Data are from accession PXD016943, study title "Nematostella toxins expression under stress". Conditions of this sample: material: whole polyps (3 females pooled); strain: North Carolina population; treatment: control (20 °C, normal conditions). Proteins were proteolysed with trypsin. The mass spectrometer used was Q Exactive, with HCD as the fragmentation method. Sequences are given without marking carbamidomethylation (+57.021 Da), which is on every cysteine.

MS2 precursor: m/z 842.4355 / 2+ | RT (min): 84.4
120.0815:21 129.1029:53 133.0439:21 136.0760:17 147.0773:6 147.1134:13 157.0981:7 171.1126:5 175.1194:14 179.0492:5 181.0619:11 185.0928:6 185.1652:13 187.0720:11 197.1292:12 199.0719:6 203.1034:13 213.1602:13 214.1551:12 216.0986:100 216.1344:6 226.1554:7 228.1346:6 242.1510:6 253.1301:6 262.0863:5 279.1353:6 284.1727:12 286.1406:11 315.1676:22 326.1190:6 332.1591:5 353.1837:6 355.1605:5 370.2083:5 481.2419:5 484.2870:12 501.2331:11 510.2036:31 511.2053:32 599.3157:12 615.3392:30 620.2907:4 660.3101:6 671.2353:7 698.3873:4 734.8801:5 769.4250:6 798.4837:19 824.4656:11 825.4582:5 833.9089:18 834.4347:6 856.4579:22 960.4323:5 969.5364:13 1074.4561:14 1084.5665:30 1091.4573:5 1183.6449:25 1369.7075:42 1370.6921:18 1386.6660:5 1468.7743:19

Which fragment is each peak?
m/z 216.0986: b(2)
m/z 129.1029: y(1)-H2O
m/z 1369.7075: y(13)
m/z 1084.5665: y(10)
m/z 1183.6449: y(11)
m/z 315.1676: b(3)
m/z 856.4579: y(8)
m/z 1468.7743: y(14)
m/z 833.9089: p-NH3²⁺
m/z 147.1134: y(1)
m/z 969.5364: y(9)
m/z 599.3157: y(5)
m/z 484.2870: y(4)
m/z 284.1727: y(2)
m/z 187.0720: int GE
m/z 286.1406: int VGE
m/z 501.2331: b(5)
m/z 157.0981: int VG
m/z 228.1346: int QV
m/z 199.0719: b(2)-NH3
m/z 769.4250: y(7)
m/z 734.8801: y(14)²⁺
m/z 171.1126: int AV
m/z 355.1605: b(4)-NH3
m/z 698.3873: y(6)

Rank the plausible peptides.
1. SQVGEVDLSAVDSLHK, probability 99%

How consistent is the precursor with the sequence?
That is an error of +5.3 ppm, since the calculated m/z is 842.4310.

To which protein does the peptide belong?
Acyl-coenzyme A oxidase (NEMVEDRAFT_v1g86003, A7RLE0), residues 429 to 444.

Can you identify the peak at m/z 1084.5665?
At m/z 1084.5665 the ion is y(10), which denotes the last 10 residues (DLSAVDSLHK), charge 1+.